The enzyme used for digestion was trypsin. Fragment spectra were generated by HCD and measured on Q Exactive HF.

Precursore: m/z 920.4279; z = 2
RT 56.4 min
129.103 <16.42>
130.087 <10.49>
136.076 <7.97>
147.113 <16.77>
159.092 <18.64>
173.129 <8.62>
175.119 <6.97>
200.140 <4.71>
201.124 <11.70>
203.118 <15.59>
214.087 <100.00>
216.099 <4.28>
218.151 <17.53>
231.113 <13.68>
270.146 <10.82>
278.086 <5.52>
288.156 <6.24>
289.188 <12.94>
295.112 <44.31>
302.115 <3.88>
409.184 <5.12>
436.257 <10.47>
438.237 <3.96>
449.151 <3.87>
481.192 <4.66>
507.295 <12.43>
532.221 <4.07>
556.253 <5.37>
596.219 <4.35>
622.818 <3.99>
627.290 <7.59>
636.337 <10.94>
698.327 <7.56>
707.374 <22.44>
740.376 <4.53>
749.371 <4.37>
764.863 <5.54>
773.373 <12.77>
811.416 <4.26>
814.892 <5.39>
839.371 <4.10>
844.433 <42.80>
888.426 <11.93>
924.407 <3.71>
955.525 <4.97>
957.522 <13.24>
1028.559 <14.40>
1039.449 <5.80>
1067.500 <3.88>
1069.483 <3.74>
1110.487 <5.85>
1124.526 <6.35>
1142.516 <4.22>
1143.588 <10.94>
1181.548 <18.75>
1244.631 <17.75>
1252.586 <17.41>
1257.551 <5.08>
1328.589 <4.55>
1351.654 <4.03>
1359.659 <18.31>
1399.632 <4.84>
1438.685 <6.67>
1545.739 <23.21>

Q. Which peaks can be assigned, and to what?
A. 129.103 y1-H2O; 130.087 y1-NH3; 147.113 y1; 159.092 W immonium; 200.140 y2-H2O; 201.124 y2-NH3; 218.151 y2; 231.113 b2-CH4SO; 289.188 y3; 295.112 b2; 302.115 internal-WD; 409.184 internal-HAEA; 436.257 y4; 449.151 internal-M(+15.99)WD; 481.192 b3; 507.295 y5; 532.221 b4-CH4SO; 596.219 b4; 622.818 y12²⁺; 636.337 y6; 707.374 y7; 764.863 y14-NH3²⁺; 773.373 y14²⁺; 844.433 y8; 888.426 prec-CH4SO²⁺; 957.522 y9; 1028.559 y10; 1069.483 b9-CH4SO; 1143.588 y11; 1244.631 y12; 1359.659 y13; 1545.739 y14

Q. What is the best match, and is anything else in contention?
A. FM(+15.99)WDTDAIHAEAFAAK (99%)

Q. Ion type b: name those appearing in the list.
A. b2, b3 and b4.

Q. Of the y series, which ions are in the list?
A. y1, y2, y3, y4, y5, y6, y7, y8, y9, y10, y11, y12, y13 and y14.